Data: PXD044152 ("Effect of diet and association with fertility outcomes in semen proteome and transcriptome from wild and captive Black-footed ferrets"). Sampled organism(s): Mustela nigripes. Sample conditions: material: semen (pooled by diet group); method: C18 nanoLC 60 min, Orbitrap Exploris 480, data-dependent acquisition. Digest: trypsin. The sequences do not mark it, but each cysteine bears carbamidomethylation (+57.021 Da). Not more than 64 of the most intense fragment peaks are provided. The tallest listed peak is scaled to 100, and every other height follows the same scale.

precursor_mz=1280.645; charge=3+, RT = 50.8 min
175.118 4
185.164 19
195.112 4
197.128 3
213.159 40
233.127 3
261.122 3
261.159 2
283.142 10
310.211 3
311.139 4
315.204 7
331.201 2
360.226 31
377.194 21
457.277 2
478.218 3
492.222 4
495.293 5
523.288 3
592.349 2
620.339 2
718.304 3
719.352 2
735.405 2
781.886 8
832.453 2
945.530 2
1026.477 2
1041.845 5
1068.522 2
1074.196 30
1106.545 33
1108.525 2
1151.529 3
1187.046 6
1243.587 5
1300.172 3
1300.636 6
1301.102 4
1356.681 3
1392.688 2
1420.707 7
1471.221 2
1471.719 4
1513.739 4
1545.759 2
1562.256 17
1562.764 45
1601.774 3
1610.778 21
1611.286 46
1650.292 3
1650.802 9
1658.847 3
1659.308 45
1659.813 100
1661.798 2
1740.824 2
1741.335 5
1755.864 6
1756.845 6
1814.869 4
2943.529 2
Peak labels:
- 175.118: y1
- 377.194: y3
- 492.222: y4
- 311.139: y5²⁺
- 1420.707: y13
- 1562.764: y15
- 781.886: y15²⁺
- 1026.477: y19²⁺
- 1151.529: y21²⁺
- 1187.046: y22²⁺
- 1243.587: y23²⁺
- 1356.681: y25²⁺
- 1513.739: y29²⁺
- 1562.256: y30²⁺
- 1610.778: y31²⁺
- 1659.308: y32²⁺
- 1740.824: y33²⁺
- 213.159: b2
- 360.226: b3
- 523.288: b4
- 620.339: b5
- 1545.759: y15-NH3
- 1601.774: y31-H2O²⁺
- 1650.292: y32-H2O²⁺
- 1650.802: y32-NH3²⁺
- 185.164: a2
- 495.293: a4
- 592.349: a5
- 195.112: internal PP
- 233.127: internal YP-CO
- 261.122: internal YP
- 261.159: internal IF
- 1611.286: y31²⁺ iso1
- 1659.813: y32²⁺ iso1
- 1741.335: y33²⁺ iso1
Proposed sequence: VIFYPPPGEGALLLASYTWSDAAASFAGLRPEDAMR
Reliability: fairly confident
Mods: none
Cleavages seen: 17 of 35
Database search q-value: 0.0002